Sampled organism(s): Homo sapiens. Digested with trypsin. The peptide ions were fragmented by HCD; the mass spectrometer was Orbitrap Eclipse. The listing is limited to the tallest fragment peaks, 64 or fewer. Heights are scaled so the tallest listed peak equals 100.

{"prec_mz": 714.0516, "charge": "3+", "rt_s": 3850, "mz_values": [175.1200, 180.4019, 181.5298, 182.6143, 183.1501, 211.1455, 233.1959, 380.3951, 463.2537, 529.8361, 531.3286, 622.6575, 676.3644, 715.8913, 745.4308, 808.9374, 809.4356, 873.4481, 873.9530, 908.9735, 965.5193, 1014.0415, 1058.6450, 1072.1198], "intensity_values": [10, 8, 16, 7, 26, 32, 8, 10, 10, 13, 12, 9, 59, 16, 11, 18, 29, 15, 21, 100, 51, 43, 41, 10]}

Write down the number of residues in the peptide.
Its length is 19 residues.

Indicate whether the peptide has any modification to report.
The answer is no.

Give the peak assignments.
908.9735  y16++
676.3644  y18+++
965.5193  y17++
1014.0415  y18++
211.1455  b2
809.4356  y14++ 13C
183.1501  a2
873.9530  y15++ 13C
808.9374  y14++
715.8913  y13++
873.4481  y15++
531.3286  y5
745.4308  y7
175.1200  y1

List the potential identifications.
IPLAEWESRIAEVDASVVR, almost certain